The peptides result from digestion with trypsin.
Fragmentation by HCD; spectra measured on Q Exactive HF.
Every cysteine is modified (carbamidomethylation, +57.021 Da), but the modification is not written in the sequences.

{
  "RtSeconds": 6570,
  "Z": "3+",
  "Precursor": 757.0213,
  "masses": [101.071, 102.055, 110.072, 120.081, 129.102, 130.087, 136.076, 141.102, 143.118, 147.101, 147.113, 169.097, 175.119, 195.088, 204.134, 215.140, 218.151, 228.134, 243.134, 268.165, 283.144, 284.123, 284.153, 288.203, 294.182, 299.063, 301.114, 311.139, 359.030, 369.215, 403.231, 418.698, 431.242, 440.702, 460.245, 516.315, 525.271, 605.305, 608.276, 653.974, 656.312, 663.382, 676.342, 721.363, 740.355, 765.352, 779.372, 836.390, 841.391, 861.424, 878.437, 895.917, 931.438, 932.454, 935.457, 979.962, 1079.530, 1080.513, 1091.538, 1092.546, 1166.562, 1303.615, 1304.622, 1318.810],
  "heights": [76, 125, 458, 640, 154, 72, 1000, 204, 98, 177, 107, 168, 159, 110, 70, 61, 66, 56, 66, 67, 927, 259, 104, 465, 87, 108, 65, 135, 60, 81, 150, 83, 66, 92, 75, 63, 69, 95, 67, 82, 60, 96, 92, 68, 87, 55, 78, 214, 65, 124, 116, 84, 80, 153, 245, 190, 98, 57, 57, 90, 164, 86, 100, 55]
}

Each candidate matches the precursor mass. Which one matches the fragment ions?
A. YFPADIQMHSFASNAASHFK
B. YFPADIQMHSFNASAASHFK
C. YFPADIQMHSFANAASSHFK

Answer: C (YFPADIQMHSFANAASSHFK).

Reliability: very strong
Fragment matches:
- Q immonium, 101.07
- H immonium, 110.07
- F immonium, 120.08
- y1-H2O, 129.10
- y1-NH3, 130.09
- Y immonium, 136.08
- internal-PA-CO, 141.10
- y1, 147.11
- internal-PA, 169.10
- a2, 283.14
- internal-PAD, 284.12
- y2, 294.18
- b2, 311.14
- y3, 431.24
- internal-PADIQ, 525.27
- y5, 605.31
- internal-PADIQM, 656.31
- y6, 676.34
- y8, 861.42
- y16²⁺, 895.92
- y17²⁺, 931.44
- y9, 932.45
- y18²⁺, 979.96
- y10, 1079.53
- y11, 1166.56
- y12, 1303.62
- y12+i, 1304.62